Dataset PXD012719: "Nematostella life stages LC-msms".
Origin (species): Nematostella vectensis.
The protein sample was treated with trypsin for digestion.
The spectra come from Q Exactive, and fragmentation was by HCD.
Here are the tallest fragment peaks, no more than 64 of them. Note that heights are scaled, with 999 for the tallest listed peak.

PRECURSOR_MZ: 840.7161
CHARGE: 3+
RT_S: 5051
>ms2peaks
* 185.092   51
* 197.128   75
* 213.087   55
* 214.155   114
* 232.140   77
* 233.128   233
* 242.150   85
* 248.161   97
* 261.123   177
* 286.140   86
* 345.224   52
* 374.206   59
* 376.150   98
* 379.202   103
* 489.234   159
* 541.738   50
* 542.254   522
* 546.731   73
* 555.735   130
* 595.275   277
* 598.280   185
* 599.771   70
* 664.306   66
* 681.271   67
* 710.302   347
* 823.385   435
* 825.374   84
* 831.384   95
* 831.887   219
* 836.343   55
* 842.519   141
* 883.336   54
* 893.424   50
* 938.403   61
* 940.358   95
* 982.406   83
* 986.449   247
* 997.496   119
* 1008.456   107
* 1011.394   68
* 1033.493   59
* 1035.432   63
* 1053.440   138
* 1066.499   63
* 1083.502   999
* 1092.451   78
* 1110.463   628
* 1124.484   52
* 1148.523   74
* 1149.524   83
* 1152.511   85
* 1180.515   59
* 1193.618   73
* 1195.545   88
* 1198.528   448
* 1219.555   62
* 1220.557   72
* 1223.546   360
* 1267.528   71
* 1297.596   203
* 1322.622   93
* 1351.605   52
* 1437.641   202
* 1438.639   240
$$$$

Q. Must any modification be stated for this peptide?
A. Yes, this peptide carries carbamidomethylation on C8.

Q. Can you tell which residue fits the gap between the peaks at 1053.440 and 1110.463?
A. The difference is 57.023, which corresponds to glycine (G), residue mass 57.021.

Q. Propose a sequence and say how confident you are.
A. VADGSPHC(+57.02)GTAGIVDPYLDSEMTK
Confidence in the match: very high
Could also be: none

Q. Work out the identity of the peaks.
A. {"y9": 1083.502, "b12": 1110.463, "y9^2": 542.254, "y10": 1198.528, "y7": 823.385, "b13": 1223.546, "y6": 710.302, "y5": 595.275, "y8": 986.449, "b15 13C": 1438.639, "internal PY-CO": 233.128, "y11": 1297.596, "b15": 1437.641, "internal PY": 261.123, "internal DPYL": 489.234, "b11": 1053.440, "b12^2": 555.735, "y3": 379.202, "internal DPY": 376.150, "y2": 248.161, "b14": 1322.622, "a13": 1195.545, "b3": 286.140, "internal AGI": 242.150, "b10": 982.406, "b12-H2O": 1092.451, "b12-H2O^2": 546.731, "y10^2": 599.771, "b7": 664.306, "b11-H2O": 1035.432, "internal PYL": 374.206, "y10-H2O": 1180.515, "internal DP": 213.087, "internal SP": 185.092}

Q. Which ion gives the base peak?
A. The signal at m/z 1083.502 corresponds to y9, namely the last 9 residues (PYLDSEMTK), charge 1+.